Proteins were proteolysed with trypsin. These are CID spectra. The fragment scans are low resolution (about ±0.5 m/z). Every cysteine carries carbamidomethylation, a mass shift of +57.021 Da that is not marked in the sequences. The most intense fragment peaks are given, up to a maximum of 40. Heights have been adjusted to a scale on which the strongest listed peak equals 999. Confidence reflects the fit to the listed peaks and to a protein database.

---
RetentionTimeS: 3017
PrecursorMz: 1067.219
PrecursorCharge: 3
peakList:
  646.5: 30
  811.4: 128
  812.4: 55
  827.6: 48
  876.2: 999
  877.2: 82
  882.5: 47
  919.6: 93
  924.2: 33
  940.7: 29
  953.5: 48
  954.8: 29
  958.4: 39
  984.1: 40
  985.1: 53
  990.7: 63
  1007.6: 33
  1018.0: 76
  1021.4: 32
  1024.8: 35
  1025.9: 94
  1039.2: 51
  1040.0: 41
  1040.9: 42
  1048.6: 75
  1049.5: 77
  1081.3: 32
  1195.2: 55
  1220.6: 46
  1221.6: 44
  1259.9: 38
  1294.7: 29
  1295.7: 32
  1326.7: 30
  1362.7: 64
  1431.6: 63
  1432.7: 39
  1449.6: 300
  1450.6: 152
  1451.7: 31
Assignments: y20(2+) (876.2), b15 (1449.6), b15 13C (1450.6), y9 (811.4), y24(2+) (1025.9), y21(2+) or b19(2+) (919.6), b15-H2O (1431.6), b26(2+) (1195.2), y9 13C (812.4), y11 (953.5), y19(2+) (827.6), y10 (882.5), b15-H2O 13C (1432.7), y29(2+) (1259.9), y12-NH3 (1007.6)
Candidate peptides:
- QPEQQAPAPSDAAASPPPPAAPVAAAPAPVAAGTK (confidence 90%)
Monoisotopic mass: 3198.6309 Da
Share of listed intensity explained: 66%
Precursor neutral mass: 3198.635 Da
Residues the ladder does not order: Q1-A6, P7-D11, A12-S15, P17-A24, P27-K35